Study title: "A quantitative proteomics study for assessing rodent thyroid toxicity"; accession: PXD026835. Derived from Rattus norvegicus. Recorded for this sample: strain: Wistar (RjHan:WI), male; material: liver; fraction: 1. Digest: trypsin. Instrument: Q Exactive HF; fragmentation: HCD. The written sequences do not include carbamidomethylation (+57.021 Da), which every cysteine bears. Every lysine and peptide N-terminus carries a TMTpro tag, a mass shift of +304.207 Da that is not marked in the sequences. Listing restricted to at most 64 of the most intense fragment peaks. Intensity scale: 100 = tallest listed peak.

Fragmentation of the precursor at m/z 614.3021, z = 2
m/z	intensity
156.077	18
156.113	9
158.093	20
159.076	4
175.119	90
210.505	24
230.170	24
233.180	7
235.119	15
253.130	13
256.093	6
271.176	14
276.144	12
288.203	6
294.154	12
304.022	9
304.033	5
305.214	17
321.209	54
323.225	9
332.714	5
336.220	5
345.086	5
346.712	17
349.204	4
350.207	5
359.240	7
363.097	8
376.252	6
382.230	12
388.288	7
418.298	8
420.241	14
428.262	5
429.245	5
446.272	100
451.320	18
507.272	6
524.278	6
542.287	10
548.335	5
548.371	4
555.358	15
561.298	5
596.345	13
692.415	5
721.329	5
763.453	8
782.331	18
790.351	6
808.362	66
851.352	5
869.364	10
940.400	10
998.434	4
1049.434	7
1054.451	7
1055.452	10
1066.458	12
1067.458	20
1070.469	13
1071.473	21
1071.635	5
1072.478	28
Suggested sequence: DSCDSALR (confidence 99%)
Calculated monoisotopic mass: 1226.5886 Da
Mass error: +0.9 ppm
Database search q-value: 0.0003
Observed mass: 1226.590 Da
Residues the ladder does not order: none
Labelled peaks:
158.093	y1-NH3
159.076	internal-SA
175.119	y1
271.176	y2-NH3
288.203	y2
305.214	tag ion
345.086	internal-SCD-H2O
359.240	y3
363.097	internal-SCD
420.241	b1
428.262	y4-H2O
429.245	y4-NH3
446.272	y4
507.272	b2
561.298	y5
721.329	y6
782.331	b4
790.351	y7-H2O
808.362	y7
851.352	b5-H2O
869.364	b5
940.400	b6